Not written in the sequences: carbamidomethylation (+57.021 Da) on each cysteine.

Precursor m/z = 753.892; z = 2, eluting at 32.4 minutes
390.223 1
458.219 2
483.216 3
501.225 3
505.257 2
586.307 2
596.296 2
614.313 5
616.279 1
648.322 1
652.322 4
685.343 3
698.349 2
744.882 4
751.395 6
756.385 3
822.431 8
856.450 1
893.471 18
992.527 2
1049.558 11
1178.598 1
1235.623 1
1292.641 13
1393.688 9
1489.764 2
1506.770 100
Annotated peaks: {"y5": 505.257, "y6": 652.322, "y7": 751.395, "y8": 822.431, "y9": 893.471, "y10": 992.527, "y11": 1049.558, "y12": 1178.598, "y13": 1235.623, "y14": 1292.641, "y15": 1393.688, "b5": 458.219, "b7": 614.313, "b8": 685.343, "b9": 756.385, "b7-H2O": 596.296, "precursor-H2O(2+)": 744.882, "precursor": 1506.770}
Sequences that fit:
  ITGGEGVAAVFDSVGK, probability 99%
Formula: C66H107N17O23
Calculated monoisotopic mass: 1505.7726 Da
Share of listed intensity explained: 92%
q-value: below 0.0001
Protein match: Probable quinone oxidoreductase (PDIGIT_LOCUS1928, A0A9W4U4Y0)
Observed mass: 1505.769 Da
Residues whose order the peaks leave open: D12-K16

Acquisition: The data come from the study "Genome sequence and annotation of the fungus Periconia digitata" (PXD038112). Species: Periconia digitata. Mycelium ground in liquid nitrogen, sequential Tris/NaCl/urea/guanidine extraction, reduction, alkylation, trypsin digestion, C18 cleanup; nanoUHPLC timsTOF Pro PASEF DDA, Aurora C18 column, 57 min gradient. Sample conditions: strain: Y3 (CNCM I-4278); material: mycelium. Digested with trypsin. The instrument in this experiment was timsTOF Pro.